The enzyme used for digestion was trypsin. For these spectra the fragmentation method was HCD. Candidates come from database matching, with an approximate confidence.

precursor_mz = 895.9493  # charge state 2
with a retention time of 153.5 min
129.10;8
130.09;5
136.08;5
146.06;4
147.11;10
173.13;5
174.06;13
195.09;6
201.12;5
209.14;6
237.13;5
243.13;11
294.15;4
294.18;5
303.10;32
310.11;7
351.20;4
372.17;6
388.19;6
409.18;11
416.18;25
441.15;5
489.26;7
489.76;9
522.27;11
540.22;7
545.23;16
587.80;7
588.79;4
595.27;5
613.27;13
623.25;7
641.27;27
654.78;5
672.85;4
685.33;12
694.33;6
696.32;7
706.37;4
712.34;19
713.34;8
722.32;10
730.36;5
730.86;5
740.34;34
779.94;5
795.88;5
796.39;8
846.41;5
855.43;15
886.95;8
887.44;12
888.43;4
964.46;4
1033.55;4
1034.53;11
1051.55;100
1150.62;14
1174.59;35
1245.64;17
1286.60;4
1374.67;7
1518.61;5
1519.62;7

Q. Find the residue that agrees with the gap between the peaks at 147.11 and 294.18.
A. With a residue mass of 147.07, phenylalanine (F) matches the gap of 147.07.

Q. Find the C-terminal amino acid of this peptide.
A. Lysine [K].

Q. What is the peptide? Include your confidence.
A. VTMN[Deamidated]GHVPVGLYGNGFK
Certainty: 99%

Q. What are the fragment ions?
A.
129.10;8 y1-H2O
130.09;5 y1-NH3
136.08;5 Y immonium
146.06;4 n/a
147.11;10 y1
173.13;5 a2
174.06;13 n/a
195.09;6 GH internal
201.12;5 b2
209.14;6 HV-CO internal
237.13;5 HV internal
243.13;11 n/a
294.15;4 GHV internal
294.18;5 y2
303.10;32 n/a
310.11;7 N[Deamidated]GH internal
351.20;4 y3
372.17;6 n/a
388.19;6 n/a
409.18;11 N[Deamidated]GHV internal
416.18;25 n/a
441.15;5 MN[Deamidated]GH internal
489.26;7 n/a
489.76;9 n/a
522.27;11 y5
540.22;7 n/a
545.23;16 n/a
587.80;7 n/a
588.79;4 n/a
595.27;5 n/a
613.27;13 a6
623.25;7 b6-H2O
641.27;27 b6
654.78;5 n/a
672.85;4 y13 2+
685.33;12 y6
694.33;6 n/a
696.32;7 n/a
706.37;4 n/a
712.34;19 a7
713.34;8 n/a
722.32;10 b7-H2O
730.36;5 y14 2+
730.86;5 y14 2+ isotope
740.34;34 b7
779.94;5 n/a
795.88;5 y15 2+
796.39;8 y15 2+ isotope
846.41;5 y16 2+
855.43;15 y8
886.95;8 precursor-H2O 2+
887.44;12 precursor-H2O 2+ isotope
888.43;4 n/a
964.46;4 n/a
1033.55;4 n/a
1034.53;11 y10-NH3
1051.55;100 y10
1150.62;14 y11
1174.59;35 n/a
1245.64;17 n/a
1286.60;4 n/a
1374.67;7 n/a
1518.61;5 n/a
1519.62;7 n/a

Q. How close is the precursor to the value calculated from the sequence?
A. We calculate m/z 895.9483, so the error is +1.1 ppm.

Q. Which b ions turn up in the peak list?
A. b2, b6 and b7.

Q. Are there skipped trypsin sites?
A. No, none.